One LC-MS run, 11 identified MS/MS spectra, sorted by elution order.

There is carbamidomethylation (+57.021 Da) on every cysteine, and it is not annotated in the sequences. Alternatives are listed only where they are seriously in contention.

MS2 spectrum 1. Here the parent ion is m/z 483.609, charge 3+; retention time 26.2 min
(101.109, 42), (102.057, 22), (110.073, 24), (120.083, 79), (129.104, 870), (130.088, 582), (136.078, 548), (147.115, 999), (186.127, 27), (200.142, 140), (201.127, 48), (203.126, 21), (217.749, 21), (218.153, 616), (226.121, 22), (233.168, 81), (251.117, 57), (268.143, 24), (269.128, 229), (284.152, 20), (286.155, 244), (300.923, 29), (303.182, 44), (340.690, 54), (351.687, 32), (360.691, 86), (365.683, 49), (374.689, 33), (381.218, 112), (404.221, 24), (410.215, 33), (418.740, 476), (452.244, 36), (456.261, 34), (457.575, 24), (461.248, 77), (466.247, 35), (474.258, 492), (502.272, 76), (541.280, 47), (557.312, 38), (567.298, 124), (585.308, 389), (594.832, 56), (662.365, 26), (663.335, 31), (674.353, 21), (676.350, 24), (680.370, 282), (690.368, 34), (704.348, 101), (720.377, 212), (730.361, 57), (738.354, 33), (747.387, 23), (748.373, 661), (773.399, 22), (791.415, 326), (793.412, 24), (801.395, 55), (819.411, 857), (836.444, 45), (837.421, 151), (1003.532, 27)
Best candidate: FIGKPAKQEMTAK
Match confidence: 90%
Could also be: n/a
Modifications: none
Neutral mass: 1447.805 Da
Order not fixed by the main ion series: F1-I2, G3-K4, P5-T11
Marked peaks: 101.109 (K immonium) | 102.057 (E immonium) | 120.083 (F immonium) | 129.104 (y1-H2O) | 130.088 (y1-NH3) | 147.115 (y1) | 200.142 (y2-H2O) | 201.127 (y2-NH3) | 218.153 (y2) | 233.168 (a2) | 502.272 (y9^2+) | 557.312 (y10-H2O^2+) | 594.832 (y11^2+) | 1003.532 (y9)

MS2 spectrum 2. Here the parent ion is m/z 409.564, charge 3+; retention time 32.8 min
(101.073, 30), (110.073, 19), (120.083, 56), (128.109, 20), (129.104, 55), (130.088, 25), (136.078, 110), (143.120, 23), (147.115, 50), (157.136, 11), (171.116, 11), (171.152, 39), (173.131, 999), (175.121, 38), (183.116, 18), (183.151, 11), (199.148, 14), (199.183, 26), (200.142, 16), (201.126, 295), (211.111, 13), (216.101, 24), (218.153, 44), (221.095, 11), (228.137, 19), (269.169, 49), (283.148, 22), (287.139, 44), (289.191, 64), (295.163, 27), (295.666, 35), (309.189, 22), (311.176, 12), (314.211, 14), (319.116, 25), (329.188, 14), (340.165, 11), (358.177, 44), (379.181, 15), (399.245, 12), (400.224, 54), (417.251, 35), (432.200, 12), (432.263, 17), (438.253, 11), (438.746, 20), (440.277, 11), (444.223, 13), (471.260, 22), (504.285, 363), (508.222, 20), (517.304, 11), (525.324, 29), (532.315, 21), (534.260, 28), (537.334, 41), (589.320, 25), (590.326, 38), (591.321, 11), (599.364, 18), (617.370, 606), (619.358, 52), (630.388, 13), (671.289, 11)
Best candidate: YGLQIDPHKR
Match confidence: 90%
Could also be: n/a
Modifications: none
Neutral mass: 1225.670 Da
Order not fixed by the main ion series: L3-D6, H8-K9
Marked peaks: 101.073 (Q immonium) | 110.073 (H immonium) | 136.078 (Y immonium) | 175.121 (y1) | 221.095 (b2) | 269.169 (y4^2+) | 438.253 (y7-H2O^2+) | 438.746 (y7-NH3^2+) | 440.277 (y3) | 532.315 (y9^2+) | 537.334 (y4)
Likely interfering peptide: SLISQAAK/2 at m/z 409.25, with 147.115 (y1) | 201.126 (b2) | 218.153 (y2) | 289.191 (y3) | 314.211 (b3) | 417.251 (y4) | 504.285 (y5) | 617.370 (y6)

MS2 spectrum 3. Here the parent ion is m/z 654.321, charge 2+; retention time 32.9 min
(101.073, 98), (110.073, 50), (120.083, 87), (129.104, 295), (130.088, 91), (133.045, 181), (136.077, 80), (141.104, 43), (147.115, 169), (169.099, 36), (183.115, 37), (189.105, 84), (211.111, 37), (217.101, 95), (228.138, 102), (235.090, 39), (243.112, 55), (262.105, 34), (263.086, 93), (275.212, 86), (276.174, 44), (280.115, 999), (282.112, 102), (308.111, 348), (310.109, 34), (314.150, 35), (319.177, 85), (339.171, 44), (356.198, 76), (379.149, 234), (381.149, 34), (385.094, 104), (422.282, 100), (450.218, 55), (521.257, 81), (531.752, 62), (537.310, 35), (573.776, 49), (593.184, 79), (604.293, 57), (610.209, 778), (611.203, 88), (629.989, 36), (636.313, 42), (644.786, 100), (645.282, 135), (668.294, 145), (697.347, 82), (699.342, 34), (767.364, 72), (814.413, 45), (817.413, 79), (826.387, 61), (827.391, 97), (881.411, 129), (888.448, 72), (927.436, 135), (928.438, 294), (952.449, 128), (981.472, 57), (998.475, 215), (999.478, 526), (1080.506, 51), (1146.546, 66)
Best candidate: LNQANVM[+15.9949]AMSGR
Match confidence: 90%
Could also be: n/a
Modifications: oxidation on M7
Neutral mass: 1306.627 Da
Order not fixed by the main ion series: L1-N2, S10-R12
Marked peaks: 101.073 (Q immonium) | 211.111 (b2-NH3) | 228.138 (b2) | 319.177 (y3) | 339.171 (b3-NH3) | 356.198 (b3) | 450.218 (y4) | 521.257 (y5) | 531.752 (y10-H2O^2+) | 604.293 (y6-CH4SO) | 668.294 (y6) | 767.364 (y7) | 817.413 (y8-CH4SO) | 881.411 (y8) | 888.448 (y9-CH4SO) | 952.449 (y9) | 1080.506 (y10)

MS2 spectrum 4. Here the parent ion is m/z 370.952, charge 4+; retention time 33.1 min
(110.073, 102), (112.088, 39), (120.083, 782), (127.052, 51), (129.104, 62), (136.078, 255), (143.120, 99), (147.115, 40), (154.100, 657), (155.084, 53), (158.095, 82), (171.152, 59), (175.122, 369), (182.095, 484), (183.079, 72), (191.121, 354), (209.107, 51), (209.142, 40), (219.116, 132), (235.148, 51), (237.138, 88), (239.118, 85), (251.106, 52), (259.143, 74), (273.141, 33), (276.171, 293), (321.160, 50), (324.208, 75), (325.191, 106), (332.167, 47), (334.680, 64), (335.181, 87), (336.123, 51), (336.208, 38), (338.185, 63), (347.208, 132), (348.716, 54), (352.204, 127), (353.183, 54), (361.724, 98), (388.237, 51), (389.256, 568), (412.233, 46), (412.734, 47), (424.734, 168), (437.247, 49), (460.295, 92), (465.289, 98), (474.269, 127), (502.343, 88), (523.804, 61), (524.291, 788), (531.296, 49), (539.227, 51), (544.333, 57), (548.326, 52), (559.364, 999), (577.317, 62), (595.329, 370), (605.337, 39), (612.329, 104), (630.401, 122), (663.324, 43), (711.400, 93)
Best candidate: VGDYVVHVSHGVGR
Match confidence: 99%
Could also be: n/a
Modifications: none
Neutral mass: 1479.779 Da
Order not fixed by the main ion series: V1-D3, S9-H10, G11-G13
Marked peaks: 110.073 (H immonium) | 112.088 (R-NH3 immonium) | 129.104 (a2) | 136.078 (Y immonium) | 158.095 (y1-NH3) | 175.122 (y1) | 388.237 (y4) | 424.734 (y8^2+) | 474.269 (y9^2+) | 523.804 (y10^2+) | 605.337 (y11^2+) | 612.329 (y6) | 711.400 (y7)

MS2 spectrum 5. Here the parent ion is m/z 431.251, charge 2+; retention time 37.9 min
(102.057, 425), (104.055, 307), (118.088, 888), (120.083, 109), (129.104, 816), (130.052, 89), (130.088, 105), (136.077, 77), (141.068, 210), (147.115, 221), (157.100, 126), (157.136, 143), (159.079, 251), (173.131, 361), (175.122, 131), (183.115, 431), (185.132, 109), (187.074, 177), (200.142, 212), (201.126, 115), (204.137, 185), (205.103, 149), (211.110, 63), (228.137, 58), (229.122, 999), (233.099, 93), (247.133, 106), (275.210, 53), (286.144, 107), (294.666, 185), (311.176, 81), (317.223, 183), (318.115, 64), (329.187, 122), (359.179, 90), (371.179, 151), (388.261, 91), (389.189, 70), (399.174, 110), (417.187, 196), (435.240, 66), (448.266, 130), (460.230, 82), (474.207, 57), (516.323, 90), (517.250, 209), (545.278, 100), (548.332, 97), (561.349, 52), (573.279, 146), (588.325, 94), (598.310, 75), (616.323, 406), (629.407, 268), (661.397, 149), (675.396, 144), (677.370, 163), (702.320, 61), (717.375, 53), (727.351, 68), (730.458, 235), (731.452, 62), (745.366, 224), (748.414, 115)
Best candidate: MTLQAGIK
Match confidence: 90%
Could also be: n/a
Modifications: none
Neutral mass: 860.487 Da
Order not fixed by the main ion series: G6-I7
Marked peaks: 104.055 (M immonium) | 129.104 (y1-H2O) | 130.088 (y1-NH3) | 147.115 (y1) | 205.103 (a2) | 233.099 (b2) | 317.223 (y3) | 388.261 (y4) | 516.323 (y5) | 545.278 (b5) | 629.407 (y6) | 730.458 (y7)

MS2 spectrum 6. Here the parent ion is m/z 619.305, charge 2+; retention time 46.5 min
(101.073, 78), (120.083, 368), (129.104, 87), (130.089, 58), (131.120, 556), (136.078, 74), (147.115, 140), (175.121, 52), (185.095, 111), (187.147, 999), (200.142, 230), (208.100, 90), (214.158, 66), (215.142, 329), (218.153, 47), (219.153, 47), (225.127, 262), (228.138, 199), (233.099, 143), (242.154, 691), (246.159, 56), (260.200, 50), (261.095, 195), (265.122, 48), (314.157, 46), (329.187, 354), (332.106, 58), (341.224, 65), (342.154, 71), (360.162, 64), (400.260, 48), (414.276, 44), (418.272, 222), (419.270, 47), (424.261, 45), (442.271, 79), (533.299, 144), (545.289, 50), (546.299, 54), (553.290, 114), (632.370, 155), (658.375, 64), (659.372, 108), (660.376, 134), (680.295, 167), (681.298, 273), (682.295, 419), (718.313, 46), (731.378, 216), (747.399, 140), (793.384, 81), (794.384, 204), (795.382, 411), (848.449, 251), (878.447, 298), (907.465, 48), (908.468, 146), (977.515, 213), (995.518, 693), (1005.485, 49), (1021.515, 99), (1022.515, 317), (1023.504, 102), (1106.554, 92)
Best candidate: EMVFLNEEAR
Match confidence: 90%
Could also be: n/a
Modifications: none
Neutral mass: 1236.595 Da
Order not fixed by the main ion series: E1-M2, L5-E8
Marked peaks: 120.083 (F immonium) | 175.121 (y1) | 233.099 (a2) | 246.159 (y2) | 261.095 (b2) | 342.154 (b3-H2O) | 360.162 (b3) | 731.378 (y6) | 878.447 (y7) | 977.515 (y8)
Likely interfering peptide: TLNLIGNCMAK/2 at m/z 617.83, with 147.115 (y1) | 215.142 (b2) | 218.153 (y2) | 329.187 (b3) | 442.271 (b4) | 680.295 (y6) | 793.384 (y7)

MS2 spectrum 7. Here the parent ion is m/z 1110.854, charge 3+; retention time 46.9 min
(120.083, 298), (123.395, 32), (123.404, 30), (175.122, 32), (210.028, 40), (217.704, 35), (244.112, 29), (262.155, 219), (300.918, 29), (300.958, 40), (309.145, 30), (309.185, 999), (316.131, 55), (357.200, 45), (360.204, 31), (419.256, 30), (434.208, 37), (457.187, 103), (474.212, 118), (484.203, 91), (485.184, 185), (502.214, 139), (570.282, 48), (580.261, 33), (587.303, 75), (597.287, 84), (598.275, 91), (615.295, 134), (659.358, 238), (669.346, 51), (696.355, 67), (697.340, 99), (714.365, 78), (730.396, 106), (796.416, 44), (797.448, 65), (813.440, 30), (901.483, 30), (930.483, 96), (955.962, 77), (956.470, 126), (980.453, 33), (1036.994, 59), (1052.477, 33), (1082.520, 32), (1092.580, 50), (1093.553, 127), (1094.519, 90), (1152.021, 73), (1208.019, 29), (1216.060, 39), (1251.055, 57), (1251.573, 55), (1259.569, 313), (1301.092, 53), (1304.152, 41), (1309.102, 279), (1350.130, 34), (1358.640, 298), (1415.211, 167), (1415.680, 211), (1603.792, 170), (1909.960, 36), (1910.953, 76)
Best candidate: SGNGWIVVSQDDLNAQEQQSEDAEAPKGDSR
Match confidence: 90%
Could also be: n/a
Modifications: none
Neutral mass: 3329.540 Da
Order not fixed by the main ion series: S1-G4, N14-D22, A23-E24, P26-K27, G28-D29
Marked peaks: 175.122 (y1) | 244.112 (GW internal) | 262.155 (y2) | 316.131 (b4) | 357.200 (GWI internal) | 434.208 (y4) | 484.203 (b5-H2O) | 485.184 (b5-NH3) | 502.214 (b5) | 587.303 (a6) | 597.287 (b6-H2O) | 598.275 (b6-NH3) | 615.295 (b6) | 659.358 (y6) | 696.355 (b7-H2O) | 697.340 (b7-NH3) | 714.365 (b7) | 730.396 (y7) | 796.416 (b8-NH3) | 813.440 (b8) | 930.483 (y9) | 980.453 (y18^2+) | 1036.994 (y19^2+) | 1152.021 (y21^2+) | 1216.060 (y22^2+) | 1251.055 (y23-NH3^2+) | 1259.569 (y23^2+) | 1309.102 (y24^2+) | 1350.130 (y25-NH3^2+) | 1358.640 (y25^2+)

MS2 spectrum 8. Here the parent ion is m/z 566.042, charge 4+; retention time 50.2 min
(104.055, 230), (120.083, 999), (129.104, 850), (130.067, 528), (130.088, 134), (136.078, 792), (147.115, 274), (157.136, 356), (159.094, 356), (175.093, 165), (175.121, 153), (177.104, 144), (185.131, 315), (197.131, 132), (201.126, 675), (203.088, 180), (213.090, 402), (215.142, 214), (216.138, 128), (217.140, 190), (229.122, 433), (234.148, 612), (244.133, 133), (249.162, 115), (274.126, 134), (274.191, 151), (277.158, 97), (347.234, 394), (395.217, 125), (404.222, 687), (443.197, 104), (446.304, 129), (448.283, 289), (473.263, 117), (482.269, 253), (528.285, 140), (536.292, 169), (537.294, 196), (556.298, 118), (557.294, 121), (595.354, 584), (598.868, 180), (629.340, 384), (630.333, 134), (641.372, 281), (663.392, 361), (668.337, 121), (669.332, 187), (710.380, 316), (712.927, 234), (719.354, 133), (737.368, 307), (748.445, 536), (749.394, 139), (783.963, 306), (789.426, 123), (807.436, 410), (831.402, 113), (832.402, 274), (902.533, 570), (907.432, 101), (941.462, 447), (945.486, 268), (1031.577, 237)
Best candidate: ELKEFYDKTWNPDFTISK
Match confidence: 90%
Could also be: n/a
Modifications: none
Neutral mass: 2260.139 Da
Order not fixed by the main ion series: E1-N11
Marked peaks: 120.083 (F immonium) | 129.104 (y1-H2O) | 130.088 (y1-NH3) | 136.078 (Y immonium) | 147.115 (y1) | 159.094 (W immonium) | 215.142 (a2) | 216.138 (y2-H2O) | 234.148 (y2) | 347.234 (y3) | 395.217 (y7-H2O^2+) | 404.222 (y7^2+) | 448.283 (y4) | 482.269 (b4-H2O) | 595.354 (y5) | 629.340 (b5-H2O) | 710.380 (y6) | 719.354 (b11-NH3^2+) | 789.426 (y7-H2O) | 807.436 (y7) | 907.432 (b14^2+)

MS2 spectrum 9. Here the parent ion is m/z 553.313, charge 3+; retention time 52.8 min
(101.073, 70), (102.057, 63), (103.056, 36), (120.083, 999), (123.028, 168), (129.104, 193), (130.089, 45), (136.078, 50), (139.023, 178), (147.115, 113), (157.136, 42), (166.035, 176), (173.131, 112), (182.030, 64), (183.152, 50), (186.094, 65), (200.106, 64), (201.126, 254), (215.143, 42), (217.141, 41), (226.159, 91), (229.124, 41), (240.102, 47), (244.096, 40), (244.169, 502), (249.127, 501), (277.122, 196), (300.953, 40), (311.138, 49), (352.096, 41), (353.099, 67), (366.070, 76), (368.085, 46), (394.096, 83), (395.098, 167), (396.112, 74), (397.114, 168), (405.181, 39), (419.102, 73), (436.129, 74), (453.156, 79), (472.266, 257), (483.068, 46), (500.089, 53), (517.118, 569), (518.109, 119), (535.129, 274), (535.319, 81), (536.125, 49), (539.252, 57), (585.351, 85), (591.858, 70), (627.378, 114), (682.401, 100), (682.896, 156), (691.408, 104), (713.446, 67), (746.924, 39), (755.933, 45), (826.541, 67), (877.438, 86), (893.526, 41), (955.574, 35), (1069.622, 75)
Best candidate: FEQALNELKIPMPK
Match confidence: 99%
Could also be: n/a
Modifications: none
Neutral mass: 1656.917 Da
Order not fixed by the main ion series: P11-M12
Marked peaks: 101.073 (Q immonium) | 102.057 (E immonium) | 120.083 (F immonium) | 129.104 (y1-H2O) | 130.089 (y1-NH3) | 147.115 (y1) | 200.106 (QA internal) | 226.159 (y2-H2O) | 244.096 (NE internal) | 244.169 (y2) | 249.127 (a2) | 277.122 (b2) | 405.181 (b3) | 472.266 (y4) | 535.319 (y9^2+) | 585.351 (y5) | 591.858 (y10^2+) | 627.378 (y11^2+) | 682.401 (y12-H2O^2+) | 682.896 (y12-NH3^2+) | 691.408 (y12^2+) | 713.446 (y6) | 746.924 (y13-H2O^2+) | 755.933 (y13^2+) | 826.541 (y7) | 955.574 (y8) | 1069.622 (y9)

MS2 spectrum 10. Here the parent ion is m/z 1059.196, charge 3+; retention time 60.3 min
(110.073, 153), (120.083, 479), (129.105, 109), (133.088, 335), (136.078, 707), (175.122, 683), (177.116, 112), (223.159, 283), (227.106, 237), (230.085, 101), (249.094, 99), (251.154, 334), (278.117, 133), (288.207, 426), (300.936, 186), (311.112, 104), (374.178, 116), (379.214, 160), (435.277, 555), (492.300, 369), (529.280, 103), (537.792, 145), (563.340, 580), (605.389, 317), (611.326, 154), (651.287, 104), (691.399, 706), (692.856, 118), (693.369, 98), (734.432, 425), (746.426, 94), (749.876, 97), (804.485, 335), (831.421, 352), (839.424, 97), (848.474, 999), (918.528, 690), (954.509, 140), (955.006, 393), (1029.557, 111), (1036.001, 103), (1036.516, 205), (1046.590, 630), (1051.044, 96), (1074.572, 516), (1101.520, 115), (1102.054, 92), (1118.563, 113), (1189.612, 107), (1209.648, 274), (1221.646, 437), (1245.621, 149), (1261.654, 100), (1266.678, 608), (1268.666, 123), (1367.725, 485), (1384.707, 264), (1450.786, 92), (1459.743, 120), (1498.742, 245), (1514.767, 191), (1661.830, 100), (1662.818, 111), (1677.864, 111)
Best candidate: HIGAIIENPEFYNYM[+15.9949]TGYQNLQQFLR
Match confidence: 99%
Could also be: n/a
Modifications: oxidation on M15
Neutral mass: 3174.566 Da
Order not fixed by the main ion series: H1-I2, G3-A4, P9-E10
Marked peaks: 110.073 (H immonium) | 120.083 (F immonium) | 136.078 (Y immonium) | 175.122 (y1) | 223.159 (a2) | 227.106 (PE internal) | 249.094 (M[+15.9949]T internal) | 251.154 (b2) | 278.117 (YN internal) | 288.207 (y2) | 311.112 (YM[+15.9949] internal) | 374.178 (PEF internal) | 379.214 (b4) | 435.277 (y3) | 492.300 (b5) | 529.280 (b10-NH3^2+) | 537.792 (b10^2+) | 563.340 (y4) | 605.389 (b6) | 611.326 (b11^2+) | 651.287 (PEFYN internal) | 691.399 (y5) | 692.856 (b12^2+) | 734.432 (b7) | 749.876 (b13^2+) | 804.485 (y6) | 831.421 (b14^2+) | 839.424 (y13^2+) | 848.474 (b8) | 918.528 (y7) | 1029.557 (y8-NH3) | 1046.590 (y8) | 1074.572 (b10) | 1209.648 (y9) | 1221.646 (b11) | 1266.678 (y10) | 1367.725 (y11) | 1384.707 (b12) | 1498.742 (b13) | 1514.767 (y12) | 1661.830 (b14)

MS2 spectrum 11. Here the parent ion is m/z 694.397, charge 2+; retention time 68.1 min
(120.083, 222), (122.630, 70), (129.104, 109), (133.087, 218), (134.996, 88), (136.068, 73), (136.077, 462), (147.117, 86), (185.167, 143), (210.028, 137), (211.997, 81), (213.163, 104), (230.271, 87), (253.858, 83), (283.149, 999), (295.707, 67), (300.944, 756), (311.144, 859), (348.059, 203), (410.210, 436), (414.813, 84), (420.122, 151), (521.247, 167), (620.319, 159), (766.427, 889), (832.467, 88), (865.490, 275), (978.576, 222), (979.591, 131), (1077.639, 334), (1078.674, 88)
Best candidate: YFVIVPFFEVK
Match confidence: 90%
Could also be: n/a
Modifications: none
Neutral mass: 1386.779 Da
Order not fixed by the main ion series: Y1-F2, P6-V10
Marked peaks: 120.083 (F immonium) | 129.104 (y1-H2O) | 136.077 (Y immonium) | 147.117 (y1) | 185.167 (VI-CO internal) | 213.163 (VI internal) | 283.149 (a2) | 311.144 (b2) | 410.210 (b3) | 521.247 (PFFE internal) | 766.427 (y6) | 865.490 (y7) | 978.576 (y8) | 1077.639 (y9)

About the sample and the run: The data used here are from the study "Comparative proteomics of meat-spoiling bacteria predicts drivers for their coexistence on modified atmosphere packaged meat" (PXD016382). Digestion: trypsin. Acquisition: HCD on Q Exactive HF-X.